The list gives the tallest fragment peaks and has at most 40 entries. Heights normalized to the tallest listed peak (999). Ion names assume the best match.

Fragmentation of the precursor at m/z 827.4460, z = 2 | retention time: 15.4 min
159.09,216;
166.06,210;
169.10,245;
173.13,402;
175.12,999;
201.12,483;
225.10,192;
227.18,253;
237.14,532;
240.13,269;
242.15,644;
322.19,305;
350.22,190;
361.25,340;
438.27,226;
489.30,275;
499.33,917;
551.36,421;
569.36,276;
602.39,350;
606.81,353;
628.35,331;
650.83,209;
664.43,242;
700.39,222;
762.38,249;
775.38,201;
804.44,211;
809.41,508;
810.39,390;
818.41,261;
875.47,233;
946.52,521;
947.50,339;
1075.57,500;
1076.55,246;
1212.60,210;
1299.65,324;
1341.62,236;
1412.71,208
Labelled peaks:
175.12	y1
242.15	b2
606.81	y11^2
762.38	b7-NH3
804.44	y7
875.47	y8
946.52	y9
1075.57	y10
1212.60	y11
1299.65	y12
1412.71	y13
Candidates, best first:
  LQISHEAAAC[Propionamide]ITGLR (0.70)
  another sequence or form (0.30)

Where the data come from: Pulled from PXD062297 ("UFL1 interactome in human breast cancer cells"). The biological source of the sample is Homo sapiens. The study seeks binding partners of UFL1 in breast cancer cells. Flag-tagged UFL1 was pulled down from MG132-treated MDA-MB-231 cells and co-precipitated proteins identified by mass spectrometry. Experimental condition: strain: MDA-MB-231; material: cells; genotype: stable expression of Flag-UFL1; treatment: MG132; anti-Flag pull-down of Flag-UFL1; time: 6 h MG132; extract: anti-Flag immunoprecipitate, in-gel tryptic digest. The digest was prepared with trypsin. Instrument: Q Exactive; fragmentation: HCD.